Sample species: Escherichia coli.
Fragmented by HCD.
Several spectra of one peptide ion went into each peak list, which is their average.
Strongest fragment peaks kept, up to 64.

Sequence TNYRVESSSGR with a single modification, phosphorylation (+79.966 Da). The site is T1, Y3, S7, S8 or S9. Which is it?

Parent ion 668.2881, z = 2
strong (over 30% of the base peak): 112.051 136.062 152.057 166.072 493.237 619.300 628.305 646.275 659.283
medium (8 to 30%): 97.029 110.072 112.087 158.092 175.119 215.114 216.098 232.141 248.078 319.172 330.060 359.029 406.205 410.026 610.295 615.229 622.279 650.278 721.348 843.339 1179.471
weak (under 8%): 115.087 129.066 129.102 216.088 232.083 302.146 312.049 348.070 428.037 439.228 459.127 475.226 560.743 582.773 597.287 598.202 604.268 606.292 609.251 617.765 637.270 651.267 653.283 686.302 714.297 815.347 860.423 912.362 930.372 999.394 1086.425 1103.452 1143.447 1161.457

Compatible with b(2) at 216.098, y(9) 2+ at 560.743 and y(10) 2+ at 617.765: Y3. Not compatible: T1. The assignment to Y3 agrees with y(5) at 493.237, y(6) at 622.279 and b(6) at 843.339, while the assignment to S7 does not. Y3, not S8, is consistent with y(5) at 493.237, y(6) at 622.279 and b(6) at 843.339. Y3 carries the modification: TNY(+79.97)RVESSSGR.

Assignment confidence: 99%
Fragment annotation:
  175.12 y(1)
  232.14 y(2)
  319.17 y(3)
  406.21 y(4)
  493.24 y(5)
  622.28 y(6)
  721.35 y(7)
  439.23 y(8) 2+
  560.74 y(9) 2+
  617.77 y(10) 2+
  216.10 b(2)
  459.13 b(3)
  615.23 b(4)
  714.30 b(5)
  843.34 b(6)
  930.37 b(7)
  1161.46 b(10)
  158.09 y(1)-NH3
  215.11 y(2)-NH3
  302.15 y(3)-NH3
  475.23 y(5)-H2O
  604.27 y(6)-H2O
  860.42 y(8)-NH3
  1103.45 y(9)-NH3
  609.25 y(10)-NH3 2+
  598.20 b(4)-NH3
  912.36 b(7)-H2O
  999.39 b(8)-H2O
  1086.43 b(9)-H2O
  1143.45 b(10)-H2O
  686.30 a(5)
  815.35 a(6)
  619.30 parent-H3PO4 2+
  659.28 parent-H2O 2+
  112.09 imm R-NH3